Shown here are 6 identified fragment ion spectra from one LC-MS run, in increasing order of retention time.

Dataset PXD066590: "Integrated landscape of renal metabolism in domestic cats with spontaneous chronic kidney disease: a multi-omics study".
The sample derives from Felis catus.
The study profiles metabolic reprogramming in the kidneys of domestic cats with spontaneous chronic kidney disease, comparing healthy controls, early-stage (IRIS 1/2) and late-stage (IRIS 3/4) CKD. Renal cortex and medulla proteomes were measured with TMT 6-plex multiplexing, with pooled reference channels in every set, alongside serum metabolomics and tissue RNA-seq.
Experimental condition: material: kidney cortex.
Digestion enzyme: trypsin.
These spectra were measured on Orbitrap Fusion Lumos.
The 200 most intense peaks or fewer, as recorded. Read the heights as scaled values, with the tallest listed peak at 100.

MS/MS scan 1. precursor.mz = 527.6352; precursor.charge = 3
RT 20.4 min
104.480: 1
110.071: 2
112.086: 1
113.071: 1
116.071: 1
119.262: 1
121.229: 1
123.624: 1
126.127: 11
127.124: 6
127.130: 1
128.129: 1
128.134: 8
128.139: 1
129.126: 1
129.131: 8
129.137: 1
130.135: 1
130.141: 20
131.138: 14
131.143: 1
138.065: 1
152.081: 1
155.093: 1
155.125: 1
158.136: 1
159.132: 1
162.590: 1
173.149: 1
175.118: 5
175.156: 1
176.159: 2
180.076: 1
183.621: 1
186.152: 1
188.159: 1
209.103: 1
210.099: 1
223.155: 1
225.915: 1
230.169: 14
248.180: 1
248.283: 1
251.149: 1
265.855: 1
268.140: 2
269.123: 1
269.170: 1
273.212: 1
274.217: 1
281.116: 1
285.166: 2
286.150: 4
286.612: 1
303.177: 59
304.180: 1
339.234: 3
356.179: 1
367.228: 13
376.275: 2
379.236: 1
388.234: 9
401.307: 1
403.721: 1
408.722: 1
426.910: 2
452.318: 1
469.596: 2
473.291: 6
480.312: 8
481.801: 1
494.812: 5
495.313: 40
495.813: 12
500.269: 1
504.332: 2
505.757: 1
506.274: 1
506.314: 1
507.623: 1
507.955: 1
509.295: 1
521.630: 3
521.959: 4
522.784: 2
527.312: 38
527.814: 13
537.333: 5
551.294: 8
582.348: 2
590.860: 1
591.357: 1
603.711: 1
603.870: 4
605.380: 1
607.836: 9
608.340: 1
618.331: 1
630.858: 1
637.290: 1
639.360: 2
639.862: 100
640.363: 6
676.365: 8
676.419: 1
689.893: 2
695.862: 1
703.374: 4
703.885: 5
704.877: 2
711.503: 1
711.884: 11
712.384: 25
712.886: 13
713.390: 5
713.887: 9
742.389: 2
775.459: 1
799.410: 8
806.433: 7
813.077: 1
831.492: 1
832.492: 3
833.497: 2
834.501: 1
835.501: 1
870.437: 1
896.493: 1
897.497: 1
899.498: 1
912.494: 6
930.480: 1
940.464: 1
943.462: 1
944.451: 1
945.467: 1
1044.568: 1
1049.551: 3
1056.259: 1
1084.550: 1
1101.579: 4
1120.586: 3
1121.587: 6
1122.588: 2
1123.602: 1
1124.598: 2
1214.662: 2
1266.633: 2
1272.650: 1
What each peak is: 110.071 is H immonium, 112.086 is R-NH3 immonium, 126.127 is reporter, 127.124 is reporter, 127.130 is reporter, 128.129 is reporter, 128.134 is reporter, 128.139 is reporter, 129.126 is reporter, 129.131 is reporter, 129.137 is reporter, 130.135 is reporter, 130.141 is reporter, 131.138 is reporter, 131.143 is reporter, 175.118 is y1+, 230.169 is cleaved tag, 269.170 is b3++, 285.166 is y2-H2O+, 286.150 is y2-NH3+, 303.177 is y2+, 304.180 is y2+ iso1, 339.234 is a1+, 367.228 is b1+, 388.234 is y4++, 403.721 is b6++, 452.318 is a2+, 473.291 is int DK(+229.16), 480.312 is b2+, 521.630 is parent-H2O+++, 521.959 is parent-NH3+++, 522.784 is y7++, 537.333 is b3+, 551.294 is y8++, 582.348 is b7++, 607.836 is y9++, 608.340 is y9++ iso1, 630.858 is b8-H2O++, 639.862 is b8++, 640.363 is b8++ iso1, 703.885 is b9++, 742.389 is int PGDK(+229.16)D, 775.459 is y4+, 806.433 is b6+, 930.480 is y6-NH3+, 1044.568 is y7+, 1084.550 is y8-NH3+, 1101.579 is y8+, 1214.662 is y9+
Call: (+229.16)-HIGPGDK(+229.16)DQR
Confidence: confident
Also possible: none found
Molecular formula: C62[13C]8H115N19[15N]2O20
Precursor error: +0.1 ppm
Bonds covered: 7 of 9
From protein: Glycine cleavage system P protein (GLDC, A0ABI7X759)
Residues: 66-75

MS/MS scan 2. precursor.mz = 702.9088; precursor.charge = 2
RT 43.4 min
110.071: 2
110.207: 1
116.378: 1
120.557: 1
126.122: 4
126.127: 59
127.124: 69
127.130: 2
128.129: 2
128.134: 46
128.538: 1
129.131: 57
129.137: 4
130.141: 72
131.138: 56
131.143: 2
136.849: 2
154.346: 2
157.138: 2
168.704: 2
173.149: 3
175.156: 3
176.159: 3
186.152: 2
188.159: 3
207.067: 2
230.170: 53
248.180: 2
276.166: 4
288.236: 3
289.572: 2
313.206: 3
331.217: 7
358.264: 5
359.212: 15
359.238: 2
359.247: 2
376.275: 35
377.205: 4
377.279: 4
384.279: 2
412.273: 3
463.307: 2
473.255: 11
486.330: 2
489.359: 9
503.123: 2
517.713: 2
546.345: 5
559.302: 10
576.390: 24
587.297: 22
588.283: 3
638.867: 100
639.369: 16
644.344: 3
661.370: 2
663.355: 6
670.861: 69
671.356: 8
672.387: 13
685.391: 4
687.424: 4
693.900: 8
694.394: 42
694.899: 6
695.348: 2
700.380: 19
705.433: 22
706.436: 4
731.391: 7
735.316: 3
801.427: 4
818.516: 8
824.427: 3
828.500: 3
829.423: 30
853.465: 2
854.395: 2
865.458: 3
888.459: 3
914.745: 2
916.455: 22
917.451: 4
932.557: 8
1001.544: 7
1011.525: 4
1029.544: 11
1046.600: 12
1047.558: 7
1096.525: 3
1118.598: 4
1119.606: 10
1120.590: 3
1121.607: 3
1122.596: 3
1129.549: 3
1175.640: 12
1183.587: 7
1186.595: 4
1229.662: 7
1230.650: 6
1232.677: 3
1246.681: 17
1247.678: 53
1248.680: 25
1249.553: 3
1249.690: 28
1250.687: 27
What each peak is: 126.122 is reporter, 126.127 is reporter, 127.124 is reporter, 127.130 is reporter, 128.129 is reporter, 128.134 is reporter, 129.131 is reporter, 129.137 is reporter, 130.141 is reporter, 131.138 is reporter, 131.143 is reporter, 230.170 is cleaved tag, 331.217 is a1+, 358.264 is y1-H2O+, 359.212 is b1+, 359.247 is y1-NH3+, 376.275 is y1+, 377.279 is y1+ iso1, 473.255 is b2+, 489.359 is y2+, 559.302 is a3+, 576.390 is y3+, 587.297 is b3+, 672.387 is a4+, 687.424 is y4-H2O+, 693.900 is parent-H2O++, 694.394 is parent-NH3++, 694.899 is parent-NH3++ iso1, 700.380 is b4+, 705.433 is y4+, 706.436 is y4+ iso1, 801.427 is a5+, 818.516 is y5+, 829.423 is b5+, 888.459 is a6+, 916.455 is b6+, 917.451 is b6+ iso1, 932.557 is y6+, 1001.544 is a7+, 1011.525 is b7-H2O+, 1029.544 is b7+, 1046.600 is y7+
Call: (+229.16)-ENNIESIK(+229.16)
Confidence: confident
Also possible: none found
Molecular formula: C55[13C]8H107N13[15N]2O20
Precursor error: +0.3 ppm
Bonds covered: 7 of 7
From protein: EGF-like domain-containing protein (LRP2, A0ABI8A380)
Residues: 4249-4256

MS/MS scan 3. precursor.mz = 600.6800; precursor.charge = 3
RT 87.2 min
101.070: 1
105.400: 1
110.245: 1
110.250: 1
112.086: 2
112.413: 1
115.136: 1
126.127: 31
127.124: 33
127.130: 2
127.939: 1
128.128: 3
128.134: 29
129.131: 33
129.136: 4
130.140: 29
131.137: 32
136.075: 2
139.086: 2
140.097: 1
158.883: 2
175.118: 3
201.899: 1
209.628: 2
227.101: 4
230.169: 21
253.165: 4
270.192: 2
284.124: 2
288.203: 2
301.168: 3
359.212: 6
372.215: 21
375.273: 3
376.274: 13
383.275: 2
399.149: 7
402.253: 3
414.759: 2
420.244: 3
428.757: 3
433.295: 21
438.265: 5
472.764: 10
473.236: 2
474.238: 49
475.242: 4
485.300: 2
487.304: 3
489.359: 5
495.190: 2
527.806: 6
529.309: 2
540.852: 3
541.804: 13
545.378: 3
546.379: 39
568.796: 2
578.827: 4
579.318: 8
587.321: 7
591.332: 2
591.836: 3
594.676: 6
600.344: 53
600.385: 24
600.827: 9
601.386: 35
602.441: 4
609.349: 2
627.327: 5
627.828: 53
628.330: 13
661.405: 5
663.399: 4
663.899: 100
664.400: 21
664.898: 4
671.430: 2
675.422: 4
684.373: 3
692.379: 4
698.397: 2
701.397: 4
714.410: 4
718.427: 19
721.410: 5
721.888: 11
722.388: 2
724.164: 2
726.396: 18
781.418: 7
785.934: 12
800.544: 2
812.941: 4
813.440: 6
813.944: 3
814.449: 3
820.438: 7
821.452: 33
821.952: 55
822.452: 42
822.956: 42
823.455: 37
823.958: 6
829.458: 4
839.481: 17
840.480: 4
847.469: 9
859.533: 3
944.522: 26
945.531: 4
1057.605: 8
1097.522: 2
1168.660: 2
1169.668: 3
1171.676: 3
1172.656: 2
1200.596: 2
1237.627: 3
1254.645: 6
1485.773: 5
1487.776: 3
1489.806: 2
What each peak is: 112.086 is R-NH3 immonium, 126.127 is reporter, 127.124 is reporter, 127.130 is reporter, 128.128 is reporter, 128.134 is reporter, 129.131 is reporter, 129.136 is reporter, 130.140 is reporter, 131.137 is reporter, 227.101 is int PE, 230.169 is cleaved tag, 270.192 is int LR, 284.124 is int PEG, 359.212 is b1+, 372.215 is b4++, 376.274 is y1+, 383.275 is int LRL, 399.149 is int PEGD, 420.244 is b5-NH3++, 428.757 is b5++, 433.295 is y2+, 472.764 is y7++, 474.238 is b2+, 475.242 is b2+ iso1, 529.309 is y8++, 541.804 is b7++, 546.379 is y3+, 587.321 is b3+, 594.676 is parent-H2O+++, 627.828 is b9++, 628.330 is b9++ iso1, 661.405 is y4+, 663.899 is y10++, 664.400 is y10++ iso1, 664.898 is y10++ iso2, 684.373 is b10++, 701.397 is y5-NH3+, 718.427 is y5+, 721.410 is y11++, 726.396 is b4-NH3+, 829.458 is y6-H2O+, 839.481 is b5-NH3+, 840.480 is b5-NH3+ iso1, 847.469 is y6+, 944.522 is y7+, 945.531 is y7+ iso1, 1057.605 is y8+, 1237.627 is b9-NH3+, 1254.645 is b9+
Call: (+229.16)-EDLRLPEGDLGK(+229.16)
Confidence: confident
Also possible: none found
Molecular formula: C73[13C]8H136N18[15N]2O25
Precursor error: -0.7 ppm
Bonds covered: 11 of 11
From protein: Eukaryotic translation initiation factor 5A (EIF5A, A0ABI7XWN2)
Residues: 158-169

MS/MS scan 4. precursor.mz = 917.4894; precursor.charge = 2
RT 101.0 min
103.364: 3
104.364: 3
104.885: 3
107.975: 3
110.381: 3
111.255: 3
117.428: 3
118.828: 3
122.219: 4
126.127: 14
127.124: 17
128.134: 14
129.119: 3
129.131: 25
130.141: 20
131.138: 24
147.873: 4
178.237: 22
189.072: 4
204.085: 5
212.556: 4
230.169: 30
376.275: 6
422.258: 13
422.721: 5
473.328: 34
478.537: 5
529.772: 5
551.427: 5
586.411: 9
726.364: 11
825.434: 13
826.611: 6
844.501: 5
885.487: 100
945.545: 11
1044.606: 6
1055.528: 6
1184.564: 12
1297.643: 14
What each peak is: 126.127 is reporter, 127.124 is reporter, 128.134 is reporter, 129.131 is reporter, 130.141 is reporter, 131.138 is reporter, 230.169 is cleaved tag, 376.275 is y1+, 473.328 is y2+, 586.411 is y3+, 726.364 is b4-CH4SO+, 825.434 is b5-CH4SO+, 844.501 is y5+, 885.487 is parent-CH4SO++, 945.545 is y6+, 1044.606 is y7+, 1055.528 is b7-CH4SO+, 1184.564 is b8-CH4SO+, 1297.643 is b9-CH4SO+
Call: (+229.16)-M(+15.99)YSYVTEELPK(+229.16)
Confidence: confident
Also possible: none found
Molecular formula: C78[13C]8H134N14[15N]2O25S
Precursor error: +0.4 ppm
Bonds covered: 6 of 10
From protein: S-formylglutathione hydrolase (ESD, A0ABI7ZFB1)
Residues: 120-130

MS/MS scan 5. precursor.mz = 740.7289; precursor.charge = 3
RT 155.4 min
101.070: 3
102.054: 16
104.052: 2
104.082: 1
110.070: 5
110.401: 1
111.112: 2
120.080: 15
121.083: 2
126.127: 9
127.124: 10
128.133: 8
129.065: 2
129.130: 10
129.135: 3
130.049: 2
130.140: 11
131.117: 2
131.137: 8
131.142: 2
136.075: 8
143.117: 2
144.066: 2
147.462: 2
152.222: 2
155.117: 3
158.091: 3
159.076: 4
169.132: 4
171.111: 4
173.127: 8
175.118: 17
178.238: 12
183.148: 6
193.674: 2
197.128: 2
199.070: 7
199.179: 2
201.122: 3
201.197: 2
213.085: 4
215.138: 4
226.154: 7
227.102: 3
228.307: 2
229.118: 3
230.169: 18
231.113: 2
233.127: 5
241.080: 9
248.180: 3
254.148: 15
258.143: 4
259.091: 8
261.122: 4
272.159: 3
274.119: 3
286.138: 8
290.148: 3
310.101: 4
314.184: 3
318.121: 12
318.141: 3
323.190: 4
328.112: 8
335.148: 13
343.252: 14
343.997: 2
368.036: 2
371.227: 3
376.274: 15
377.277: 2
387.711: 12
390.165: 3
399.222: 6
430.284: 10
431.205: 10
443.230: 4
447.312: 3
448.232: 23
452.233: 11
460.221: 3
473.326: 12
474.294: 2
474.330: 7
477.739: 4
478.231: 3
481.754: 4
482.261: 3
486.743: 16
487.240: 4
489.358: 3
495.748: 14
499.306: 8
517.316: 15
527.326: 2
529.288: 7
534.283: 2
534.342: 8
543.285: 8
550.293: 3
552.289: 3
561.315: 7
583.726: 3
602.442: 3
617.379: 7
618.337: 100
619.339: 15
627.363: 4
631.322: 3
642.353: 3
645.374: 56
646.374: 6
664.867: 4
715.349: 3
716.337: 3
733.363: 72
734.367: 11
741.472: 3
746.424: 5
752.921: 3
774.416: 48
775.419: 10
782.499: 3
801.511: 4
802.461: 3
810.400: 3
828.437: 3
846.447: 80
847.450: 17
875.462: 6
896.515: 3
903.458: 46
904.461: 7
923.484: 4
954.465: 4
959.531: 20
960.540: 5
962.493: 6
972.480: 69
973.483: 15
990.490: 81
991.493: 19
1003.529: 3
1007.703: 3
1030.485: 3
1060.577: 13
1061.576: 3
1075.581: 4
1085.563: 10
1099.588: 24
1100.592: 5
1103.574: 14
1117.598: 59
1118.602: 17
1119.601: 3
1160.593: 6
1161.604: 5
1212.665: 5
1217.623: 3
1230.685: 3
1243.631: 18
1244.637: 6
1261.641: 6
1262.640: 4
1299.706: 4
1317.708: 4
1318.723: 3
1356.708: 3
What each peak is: 101.070 is Q immonium, 102.054 is E immonium, 126.127 is reporter, 127.124 is reporter, 128.133 is reporter, 129.130 is reporter, 129.135 is reporter, 130.140 is reporter, 131.137 is reporter, 131.142 is reporter, 143.117 is int IG-CO, 158.091 is y1-NH3+, 159.076 is int GT, 171.111 is int IG, 173.127 is int SI-CO, 175.118 is y1+, 197.128 is int TL-H2O, 201.122 is int SI, 215.138 is int TL, 229.118 is int LD, 230.169 is cleaved tag, 241.080 is int EE-H2O, 254.148 is int IGT-H2O, 258.143 is int SIG, 259.091 is int EE, 272.159 is int IGT, 274.119 is int IC(+57.02), 286.138 is int LDG, 318.121 is y2-NH3+, 335.148 is y2+, 343.252 is b1+, 399.222 is int LLDG, 430.284 is b2+, 431.205 is y3-NH3+, 448.232 is y3+, 499.306 is b3-H2O+, 517.316 is b3+, 550.293 is y10-H2O++, 561.315 is y4+, 617.379 is a4+, 618.337 is y5+, 619.339 is y5+ iso1, 627.363 is b4-H2O+, 645.374 is b4+, 646.374 is b4+ iso1, 715.349 is y6-H2O+, 716.337 is y6-NH3+, 733.363 is y6+, 734.367 is y6+ iso1, 746.424 is a5+, 774.416 is b5+, 775.419 is b5+ iso1, 828.437 is y7-H2O+, 846.447 is y7+, 847.450 is y7+ iso1, 875.462 is a6+, 903.458 is b6+, 904.461 is b6+ iso1, 959.531 is y8+, 960.540 is y8+ iso1, 962.493 is a7+, 972.480 is b7-H2O+, 973.483 is b7-H2O+ iso1, 990.490 is b7+, 991.493 is b7+ iso1, 1060.577 is y9+, 1061.576 is y9+ iso1, 1075.581 is a8+, 1085.563 is b8-H2O+, 1099.588 is y10-H2O+, 1100.592 is y10-H2O+ iso1, 1103.574 is b8+, 1117.598 is y10+, 1118.602 is y10+ iso1, 1119.601 is y10+ iso2, 1160.593 is b9+, 1161.604 is b9+ iso1, 1212.665 is y11-H2O+, 1230.685 is y11+, 1243.631 is b10-H2O+, 1244.637 is b10-H2O+ iso1, 1261.641 is b10+, 1262.640 is b10+ iso1, 1299.706 is y12-H2O+, 1317.708 is y12+, 1318.723 is y12+ iso1, 1356.708 is b11-H2O+
Call: (+229.16)-LSSQEESIGTLLDGIIC(+57.02)R
Confidence: confident
Also possible: none found
Molecular formula: C91[13C]4H163N24[15N]O33S
Precursor error: -1.0 ppm
Bonds covered: 17 of 17
From protein: TP53RK binding protein (TPRKB, A0ABI7XEZ8)
Residues: 151-168

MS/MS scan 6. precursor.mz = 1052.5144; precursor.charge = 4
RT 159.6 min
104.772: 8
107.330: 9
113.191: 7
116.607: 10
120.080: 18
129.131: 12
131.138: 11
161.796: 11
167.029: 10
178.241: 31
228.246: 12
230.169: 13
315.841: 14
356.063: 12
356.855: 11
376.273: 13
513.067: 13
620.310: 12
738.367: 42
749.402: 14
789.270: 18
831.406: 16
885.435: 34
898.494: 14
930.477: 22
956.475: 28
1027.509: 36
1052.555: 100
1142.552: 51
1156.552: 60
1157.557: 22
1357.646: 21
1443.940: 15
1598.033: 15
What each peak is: 120.080 is F immonium, 129.131 is reporter, 131.138 is reporter, 230.169 is cleaved tag, 738.367 is b4+, 831.406 is y8+, 885.435 is b5+, 930.477 is y9+, 956.475 is b6+, 1027.509 is b7+, 1142.552 is y11+, 1156.552 is b8+, 1157.557 is b8+ iso1, 1357.646 is y13+
Call: (+229.16)-VMYDFAAEPGNNELTVNEGEIITITNPDVGGGWLEGR
Confidence: fairly confident
Also possible: none found
Molecular formula: C182[13C]4H285N46[15N]O62S
Precursor error: -3.2 ppm
Bonds covered: 9 of 36
From protein: Sorting nexin (SNX9, A0ABI7XMS9)
Residues: 7-43